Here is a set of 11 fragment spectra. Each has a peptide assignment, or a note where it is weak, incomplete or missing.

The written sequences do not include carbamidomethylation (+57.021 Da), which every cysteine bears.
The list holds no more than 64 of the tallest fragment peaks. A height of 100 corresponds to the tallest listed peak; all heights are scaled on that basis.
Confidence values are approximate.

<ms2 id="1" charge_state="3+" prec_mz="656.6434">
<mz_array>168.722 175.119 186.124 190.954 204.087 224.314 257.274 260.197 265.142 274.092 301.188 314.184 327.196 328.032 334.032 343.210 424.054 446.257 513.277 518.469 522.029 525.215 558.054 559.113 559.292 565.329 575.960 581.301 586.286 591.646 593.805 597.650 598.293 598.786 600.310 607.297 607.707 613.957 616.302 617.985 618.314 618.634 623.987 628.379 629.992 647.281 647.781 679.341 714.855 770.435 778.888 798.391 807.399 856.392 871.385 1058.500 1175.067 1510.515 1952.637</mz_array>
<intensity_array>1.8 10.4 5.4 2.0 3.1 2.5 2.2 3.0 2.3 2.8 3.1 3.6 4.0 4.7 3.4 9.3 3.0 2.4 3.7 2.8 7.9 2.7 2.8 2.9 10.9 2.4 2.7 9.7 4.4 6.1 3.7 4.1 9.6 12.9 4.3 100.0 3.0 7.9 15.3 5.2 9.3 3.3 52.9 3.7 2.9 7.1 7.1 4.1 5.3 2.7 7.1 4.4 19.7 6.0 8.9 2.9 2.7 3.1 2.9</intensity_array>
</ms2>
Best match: no peptide assigned

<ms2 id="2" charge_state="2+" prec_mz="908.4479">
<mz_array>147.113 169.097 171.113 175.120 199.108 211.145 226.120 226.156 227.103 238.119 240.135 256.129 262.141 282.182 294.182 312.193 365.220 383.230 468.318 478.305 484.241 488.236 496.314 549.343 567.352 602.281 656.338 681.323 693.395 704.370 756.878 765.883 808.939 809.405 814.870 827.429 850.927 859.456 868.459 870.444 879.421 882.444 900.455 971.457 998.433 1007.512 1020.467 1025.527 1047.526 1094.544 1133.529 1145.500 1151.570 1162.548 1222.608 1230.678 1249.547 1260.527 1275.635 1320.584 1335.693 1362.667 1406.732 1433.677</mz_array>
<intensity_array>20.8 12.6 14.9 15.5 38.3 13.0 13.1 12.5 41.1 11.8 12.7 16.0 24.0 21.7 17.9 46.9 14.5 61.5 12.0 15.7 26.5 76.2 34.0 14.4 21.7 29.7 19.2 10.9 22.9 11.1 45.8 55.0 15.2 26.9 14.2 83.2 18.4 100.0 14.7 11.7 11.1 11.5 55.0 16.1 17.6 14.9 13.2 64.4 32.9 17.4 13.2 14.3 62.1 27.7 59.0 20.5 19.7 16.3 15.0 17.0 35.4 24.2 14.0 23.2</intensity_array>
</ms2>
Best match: TPLALAGS[Phospho]PTPKNPEDK
Estimated probability: 0.98
Close rivals: none
Elemental formula: C76H127N20O29P; Precursor mass error: -0.2 ppm; Explained intensity: 68%; Bond coverage: 11 of 16
Fragment ions: 147.113 y1+, 171.113 a2+, 199.108 b2+, 211.145 PL internal, 226.156 PK internal, 227.103 PE internal, 262.141 y2+, 282.182 PLA internal, 294.182 b3-H2O+, 312.193 b3+, 365.220 b4-H2O+, 383.230 b4+, 468.318 a5+, 478.305 b5-H2O+, 488.236 y4+, 496.314 b5+, 549.343 b6-H2O+, 567.352 b6+, 602.281 y5+, 681.323 PKNPED internal, 693.395 b8-H3PO4+, 808.939 y16-H3PO4++, 809.405 y15++, 827.429 y7+, 859.456 p-H3PO4++, 971.457 b10-H2O+, 1007.512 y9-H2O+, 1025.527 y9+, 1094.544 y10-H3PO4+, 1151.570 y11-H3PO4+, 1222.608 y12-H3PO4+, 1230.678 b13-H3PO4+, 1249.547 y11+, 1320.584 y12+, 1335.693 y13-H3PO4+, 1406.732 y14-H3PO4+, 1433.677 y13+

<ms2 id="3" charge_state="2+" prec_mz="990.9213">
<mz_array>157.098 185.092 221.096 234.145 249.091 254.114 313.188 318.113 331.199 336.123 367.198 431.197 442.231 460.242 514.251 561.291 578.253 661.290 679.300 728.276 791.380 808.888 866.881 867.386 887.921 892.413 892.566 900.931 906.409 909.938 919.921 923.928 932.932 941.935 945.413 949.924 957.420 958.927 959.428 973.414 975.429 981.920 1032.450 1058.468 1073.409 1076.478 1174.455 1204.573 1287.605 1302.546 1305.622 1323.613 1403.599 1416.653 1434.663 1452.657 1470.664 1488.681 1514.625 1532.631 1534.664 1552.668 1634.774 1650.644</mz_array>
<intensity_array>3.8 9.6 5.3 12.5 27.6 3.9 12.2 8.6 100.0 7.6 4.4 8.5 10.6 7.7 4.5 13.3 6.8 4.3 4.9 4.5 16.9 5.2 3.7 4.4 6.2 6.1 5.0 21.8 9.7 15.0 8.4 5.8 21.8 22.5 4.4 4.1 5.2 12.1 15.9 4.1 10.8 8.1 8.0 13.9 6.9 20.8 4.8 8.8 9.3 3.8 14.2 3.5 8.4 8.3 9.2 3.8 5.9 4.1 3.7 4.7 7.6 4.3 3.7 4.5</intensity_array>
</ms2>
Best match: M[Oxidation]TSLETKTS[Phospho]DTETEPSK
Estimated probability: 0.95
Close rivals: none
Elemental formula: C76H130N19O38PS; Precursor mass error: -0.1 ppm; Explained intensity: 70%; Bond coverage: 13 of 16
Fragment ions: 185.092 b2-CH4SO+, 221.096 a2+, 234.145 y2+, 249.091 b2+, 313.188 y3-H2O+, 318.113 b3-H2O+, 331.199 y3+, 336.123 b3+, 431.197 b4-H2O+, 442.231 y4-H2O+, 460.242 y4+, 514.251 b5-CH4SO+, 561.291 y5+, 578.253 b5+, 661.290 b6-H2O+, 679.300 b6+, 791.380 y7+, 866.881 y15++, 867.386 y15++ 13C, 906.409 y8+, 941.935 p-H3PO4++, 958.927 p-CH4SO++, 959.428 p-CH4SO++ 13C, 975.429 y9-H3PO4+, 981.920 p-H2O++, 1073.409 y9+, 1076.478 y10-H3PO4+, 1174.455 y10+, 1204.573 y11-H3PO4+, 1302.546 y11+, 1305.622 y12-H3PO4+, 1403.599 y12+, 1434.663 y13-H3PO4+, 1514.625 y13-H2O+, 1532.631 y13+, 1552.668 b14-H3PO4+, 1634.774 y15-H3PO4+, 1650.644 b14+

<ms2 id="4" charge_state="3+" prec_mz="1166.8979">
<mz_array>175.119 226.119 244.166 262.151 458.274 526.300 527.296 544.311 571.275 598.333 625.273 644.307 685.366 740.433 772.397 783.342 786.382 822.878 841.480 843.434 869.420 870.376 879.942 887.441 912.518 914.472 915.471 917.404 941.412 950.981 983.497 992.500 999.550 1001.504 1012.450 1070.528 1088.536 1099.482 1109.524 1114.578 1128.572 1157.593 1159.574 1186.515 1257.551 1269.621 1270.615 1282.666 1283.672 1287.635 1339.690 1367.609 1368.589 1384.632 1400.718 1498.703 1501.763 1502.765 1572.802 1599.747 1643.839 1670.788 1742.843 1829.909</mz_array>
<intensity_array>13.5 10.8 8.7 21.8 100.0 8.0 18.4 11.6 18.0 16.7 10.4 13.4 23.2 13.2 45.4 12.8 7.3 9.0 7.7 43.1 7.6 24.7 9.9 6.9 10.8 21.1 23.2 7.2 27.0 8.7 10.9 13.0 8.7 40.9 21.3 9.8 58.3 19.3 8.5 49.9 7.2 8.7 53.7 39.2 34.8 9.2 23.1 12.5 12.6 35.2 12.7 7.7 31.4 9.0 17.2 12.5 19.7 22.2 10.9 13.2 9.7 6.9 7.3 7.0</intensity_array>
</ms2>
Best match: INKTSPVTASDPAGPSYAAATLQASSAASSAS[Phospho]PVSR
Estimated probability: 0.99
Close rivals: none
Elemental formula: C144H237N42O57P; Precursor mass error: +1.2 ppm; Explained intensity: 83%; Bond coverage: 22 of 35
Fragment ions: 175.119 y1+, 226.119 PAG internal, 262.151 y2+, 458.274 y4+, 526.300 b5-H2O+, 544.311 b5+, 571.275 PVTASD internal, 598.333 y6-H3PO4+, 625.273 y5+, 685.366 y7-H3PO4+, 740.433 b7+, 772.397 y8-H3PO4+, 783.342 y7+, 841.480 b8+, 843.434 y9-H3PO4+, 870.376 y8+, 912.518 b9+, 914.472 y10-H3PO4+, 915.471 y10-H3PO4+ 13C, 941.412 y9+, 999.550 b10+, 1001.504 y11-H3PO4+, 1012.450 y10+, 1088.536 y12-H3PO4+, 1099.482 y11+, 1114.578 b11+, 1159.574 y13-H3PO4+, 1186.515 y12+, 1257.551 y13+, 1282.666 b13+, 1283.672 b13+ 13C, 1287.635 y14-H3PO4+, 1339.690 b14+, 1367.609 y14-H2O+, 1368.589 y14-NH3+, 1400.718 y15-H3PO4+, 1498.703 y15+, 1501.763 y16-H3PO4+, 1502.765 y16-H3PO4+ 13C, 1572.802 y17-H3PO4+, 1599.747 y16+, 1643.839 y18-H3PO4+, 1670.788 y17+

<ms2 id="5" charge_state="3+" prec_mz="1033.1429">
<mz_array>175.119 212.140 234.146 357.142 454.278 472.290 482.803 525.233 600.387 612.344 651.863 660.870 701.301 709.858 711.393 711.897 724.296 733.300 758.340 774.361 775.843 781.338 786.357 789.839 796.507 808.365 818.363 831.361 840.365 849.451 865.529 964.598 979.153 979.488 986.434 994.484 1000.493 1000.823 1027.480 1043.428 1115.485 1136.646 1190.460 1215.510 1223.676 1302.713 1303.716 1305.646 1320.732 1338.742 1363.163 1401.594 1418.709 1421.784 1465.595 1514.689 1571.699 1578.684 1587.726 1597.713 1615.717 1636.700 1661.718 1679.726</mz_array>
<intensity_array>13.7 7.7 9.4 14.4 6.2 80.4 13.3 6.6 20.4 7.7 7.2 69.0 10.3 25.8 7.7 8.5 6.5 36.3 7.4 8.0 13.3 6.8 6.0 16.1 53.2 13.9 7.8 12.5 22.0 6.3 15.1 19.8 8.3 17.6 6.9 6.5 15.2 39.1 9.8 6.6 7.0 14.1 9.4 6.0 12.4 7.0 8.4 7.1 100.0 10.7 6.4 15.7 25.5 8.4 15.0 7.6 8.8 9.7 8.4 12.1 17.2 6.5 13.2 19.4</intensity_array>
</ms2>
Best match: not identified

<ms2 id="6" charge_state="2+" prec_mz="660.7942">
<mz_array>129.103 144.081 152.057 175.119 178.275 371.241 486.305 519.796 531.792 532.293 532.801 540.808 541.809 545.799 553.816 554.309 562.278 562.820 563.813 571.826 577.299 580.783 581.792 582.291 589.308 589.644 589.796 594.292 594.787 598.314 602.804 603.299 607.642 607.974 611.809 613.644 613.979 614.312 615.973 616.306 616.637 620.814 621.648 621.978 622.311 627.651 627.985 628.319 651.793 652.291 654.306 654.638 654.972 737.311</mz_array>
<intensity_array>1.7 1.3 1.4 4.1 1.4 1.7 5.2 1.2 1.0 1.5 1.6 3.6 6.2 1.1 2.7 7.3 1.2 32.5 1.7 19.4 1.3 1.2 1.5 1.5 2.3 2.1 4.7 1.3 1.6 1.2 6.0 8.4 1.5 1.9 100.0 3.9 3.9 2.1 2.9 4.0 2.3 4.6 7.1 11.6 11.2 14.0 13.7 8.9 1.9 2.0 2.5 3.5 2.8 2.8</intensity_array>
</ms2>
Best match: no reliable match

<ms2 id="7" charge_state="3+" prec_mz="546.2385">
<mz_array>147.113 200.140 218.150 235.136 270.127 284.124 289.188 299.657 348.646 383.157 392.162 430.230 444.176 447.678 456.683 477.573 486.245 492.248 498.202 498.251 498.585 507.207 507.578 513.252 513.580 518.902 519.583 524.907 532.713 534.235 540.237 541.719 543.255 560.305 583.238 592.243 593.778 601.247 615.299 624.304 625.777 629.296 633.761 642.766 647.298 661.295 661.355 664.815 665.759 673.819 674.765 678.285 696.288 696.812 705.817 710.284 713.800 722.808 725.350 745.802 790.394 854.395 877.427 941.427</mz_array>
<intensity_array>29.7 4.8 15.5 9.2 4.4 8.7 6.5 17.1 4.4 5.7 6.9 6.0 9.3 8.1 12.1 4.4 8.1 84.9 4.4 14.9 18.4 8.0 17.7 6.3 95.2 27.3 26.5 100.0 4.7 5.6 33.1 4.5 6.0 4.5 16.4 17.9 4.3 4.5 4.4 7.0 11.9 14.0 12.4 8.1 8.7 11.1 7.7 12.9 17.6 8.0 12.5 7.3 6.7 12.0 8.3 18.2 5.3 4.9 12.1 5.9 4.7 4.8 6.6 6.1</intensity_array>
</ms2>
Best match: RS[Phospho]RSESETSTM[Oxidation]AAK
Estimated probability: 0.50
Close rivals: RSRS[Phospho]ESETSTM[Oxidation]AAK (0.50)
Fragment ions (best match): 147.113 y1+, 200.140 y2-H2O+, 218.150 y2+, 235.136 b4-H3PO4++, 284.124 b4++, 289.188 y3+, 299.657 b5-H3PO4++, 348.646 b5++, 383.157 b6-H2O++, 392.162 b6++, 447.678 b7-H2O++, 456.683 b7++, 498.202 b8-H2O++, 507.207 b8++, 513.580 p-H3PO4+++, 524.907 p-CH4SO+++, 540.237 p-H2O+++, 541.719 b9-H2O++, 560.305 y6-CH4SO+, 592.243 b10-H2O++, 601.247 b10++, 624.304 y6+, 625.777 b11-H3PO4++, 661.295 b12-H3PO4++, 661.355 y7-CH4SO+, 665.759 b11-H2O++, 674.765 b11++, 696.288 b5+, 696.812 b13-H3PO4++, 710.284 b12++, 725.350 y7+, 745.802 b13++, 790.394 y8-CH4SO+, 854.395 y8+, 877.427 y9-CH4SO+, 941.427 y9+

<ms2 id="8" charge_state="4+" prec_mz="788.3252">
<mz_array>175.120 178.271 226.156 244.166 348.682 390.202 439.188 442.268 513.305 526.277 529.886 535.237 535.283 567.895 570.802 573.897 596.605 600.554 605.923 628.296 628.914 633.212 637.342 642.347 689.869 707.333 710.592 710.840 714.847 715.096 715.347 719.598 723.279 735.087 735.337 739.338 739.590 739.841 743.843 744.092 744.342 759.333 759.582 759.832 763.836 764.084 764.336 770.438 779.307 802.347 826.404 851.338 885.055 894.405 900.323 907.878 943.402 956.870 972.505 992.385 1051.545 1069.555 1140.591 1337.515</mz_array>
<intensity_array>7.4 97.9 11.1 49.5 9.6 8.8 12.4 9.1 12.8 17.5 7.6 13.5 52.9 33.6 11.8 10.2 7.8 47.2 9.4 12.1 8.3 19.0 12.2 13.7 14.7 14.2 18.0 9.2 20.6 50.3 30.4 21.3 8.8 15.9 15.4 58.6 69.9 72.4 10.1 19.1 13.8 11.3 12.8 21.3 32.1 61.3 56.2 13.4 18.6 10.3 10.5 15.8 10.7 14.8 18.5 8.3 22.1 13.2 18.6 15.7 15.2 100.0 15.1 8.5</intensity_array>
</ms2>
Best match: no confident match

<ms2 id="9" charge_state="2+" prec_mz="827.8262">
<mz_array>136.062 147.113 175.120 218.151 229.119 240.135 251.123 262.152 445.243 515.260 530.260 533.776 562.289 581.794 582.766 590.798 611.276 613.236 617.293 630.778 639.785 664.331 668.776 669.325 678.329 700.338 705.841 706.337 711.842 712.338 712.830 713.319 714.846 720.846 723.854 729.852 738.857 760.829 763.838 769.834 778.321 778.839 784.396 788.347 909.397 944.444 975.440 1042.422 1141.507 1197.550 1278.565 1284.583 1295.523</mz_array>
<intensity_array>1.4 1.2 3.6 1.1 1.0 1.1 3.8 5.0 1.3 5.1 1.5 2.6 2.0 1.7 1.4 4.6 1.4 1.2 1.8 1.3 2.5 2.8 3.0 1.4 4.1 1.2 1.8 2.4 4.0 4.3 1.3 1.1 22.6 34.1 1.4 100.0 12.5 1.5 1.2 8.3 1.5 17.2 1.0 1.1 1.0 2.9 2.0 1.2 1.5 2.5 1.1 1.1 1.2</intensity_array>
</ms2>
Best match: MFGGPGTAS[Phospho]RPSS[Phospho]SR
Estimated probability: 0.55
Close rivals: MFGGPGTAS[Phospho]RPS[Phospho]SSR (0.35); MFGGPGT[Phospho]ASRPSS[Phospho]SR (0.05)
Fragment ions (best match): 175.120 y1+, 251.123 a2+, 262.152 y2+, 515.260 y5-H3PO4+, 582.766 y11-H3PO4++, 611.276 y12-H3PO4++, 613.236 y5+, 639.785 y13-H3PO4++, 713.319 y14-H3PO4++, 778.839 p-H3PO4++, 788.347 b9-H3PO4+, 909.397 y8-H3PO4+, 944.444 b10-H3PO4+, 1042.422 b10+, 1278.565 y13-H3PO4+, 1295.523 b13-H3PO4+

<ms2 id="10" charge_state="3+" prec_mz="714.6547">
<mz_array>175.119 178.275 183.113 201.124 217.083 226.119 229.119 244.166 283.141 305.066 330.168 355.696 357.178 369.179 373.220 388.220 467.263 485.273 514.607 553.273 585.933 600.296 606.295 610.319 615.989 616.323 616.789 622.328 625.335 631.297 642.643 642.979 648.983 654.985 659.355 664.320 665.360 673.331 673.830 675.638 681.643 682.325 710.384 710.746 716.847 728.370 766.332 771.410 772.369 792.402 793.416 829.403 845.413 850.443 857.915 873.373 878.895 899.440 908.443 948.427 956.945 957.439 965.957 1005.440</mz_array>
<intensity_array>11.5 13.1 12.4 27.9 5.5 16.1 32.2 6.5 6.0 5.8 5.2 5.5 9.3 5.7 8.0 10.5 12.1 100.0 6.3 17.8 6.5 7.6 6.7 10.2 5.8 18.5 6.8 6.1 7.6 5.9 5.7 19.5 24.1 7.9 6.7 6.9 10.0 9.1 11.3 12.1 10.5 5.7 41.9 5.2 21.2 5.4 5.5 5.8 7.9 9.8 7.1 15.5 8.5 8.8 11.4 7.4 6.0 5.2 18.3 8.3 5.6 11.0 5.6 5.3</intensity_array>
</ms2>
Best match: LDTGPQSLS[Phospho]GKST[Phospho]PQPPSGK
Estimated probability: 0.50
Close rivals: LDTGPQSLSGKS[Phospho]T[Phospho]PQPPSGK (0.30); LDTGPQSLS[Phospho]GKS[Phospho]TPQPPSGK (0.10)
Fragment ions (best match): 201.124 a2+, 217.083 DT internal, 226.119 PQ internal, 229.119 b2+, 283.141 GPQ internal, 330.168 b3+, 355.696 y7++, 369.179 b4-H2O+, 388.220 y4+, 467.263 y5-H2O+, 485.273 y5+, 616.789 y12-H3PO4++, 673.331 y13-H3PO4++, 673.830 y13-H3PO4++ 13C, 710.384 y7+, 716.847 y14-H3PO4++, 793.416 y8-H3PO4+, 829.403 y16-H3PO4++, 857.915 y17-H3PO4++, 908.443 y18-H3PO4++, 948.427 y18-H2O++, 965.957 y19-H3PO4++

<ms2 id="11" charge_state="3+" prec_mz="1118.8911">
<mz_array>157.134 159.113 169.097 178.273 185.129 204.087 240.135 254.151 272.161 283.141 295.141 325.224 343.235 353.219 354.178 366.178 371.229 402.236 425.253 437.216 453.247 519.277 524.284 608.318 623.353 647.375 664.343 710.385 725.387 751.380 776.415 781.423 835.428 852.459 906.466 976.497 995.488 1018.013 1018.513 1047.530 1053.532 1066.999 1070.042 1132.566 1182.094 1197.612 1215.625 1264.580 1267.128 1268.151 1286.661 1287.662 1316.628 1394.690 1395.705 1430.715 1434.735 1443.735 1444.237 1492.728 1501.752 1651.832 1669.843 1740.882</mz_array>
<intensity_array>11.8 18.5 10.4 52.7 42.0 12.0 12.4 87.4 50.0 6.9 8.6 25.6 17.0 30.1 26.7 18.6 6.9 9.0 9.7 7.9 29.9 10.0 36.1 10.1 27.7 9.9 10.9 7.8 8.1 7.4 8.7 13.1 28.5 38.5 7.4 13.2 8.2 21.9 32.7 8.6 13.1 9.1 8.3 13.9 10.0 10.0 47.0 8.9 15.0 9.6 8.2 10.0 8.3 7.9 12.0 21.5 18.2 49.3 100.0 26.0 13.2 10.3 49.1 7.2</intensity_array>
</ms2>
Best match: LASVPAGGAVAVSAAPGS[Phospho]AAPAAGSAPAAAEEKKDEK
Estimated probability: 0.98
Close rivals: none
Elemental formula: C140H233N40O53P; Precursor mass error: +0.3 ppm; Explained intensity: 69%; Bond coverage: 16 of 36
Fragment ions: 157.134 a2+, 169.097 PA internal, 185.129 b2+, 240.135 AAP internal, 254.151 b3-H2O+, 272.161 b3+, 283.141 PAGG internal, 343.235 a4+, 353.219 b4-H2O+, 354.178 PAGGA internal, 371.229 b4+, 453.247 PAGGAV internal, 519.277 y4+, 608.318 y11++, 647.375 y5+, 751.380 y15++, 776.415 y6+, 835.428 y17++, 906.466 y19++, 976.497 y8+, 1018.013 y22-H3PO4++, 1018.513 y22-H3PO4++ 13C, 1047.530 y9+, 1053.532 y23-H3PO4++, 1066.999 y22++, 1132.566 y25-H3PO4++, 1182.094 y26-H3PO4++, 1197.612 y11-H2O+, 1215.625 y11+, 1286.661 y12+, 1287.662 y12+ 13C, 1430.715 y14+, 1443.735 y33-H3PO4++, 1444.237 y33-H3PO4++ 13C, 1492.728 y33++, 1501.752 y15+, 1651.832 y17-H2O+, 1669.843 y17+, 1740.882 y18+

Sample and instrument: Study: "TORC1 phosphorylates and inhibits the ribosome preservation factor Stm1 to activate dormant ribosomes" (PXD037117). The study's record names Saccharomyces cerevisiae and Homo sapiens. Mass spectrometer: Orbitrap Fusion Lumos.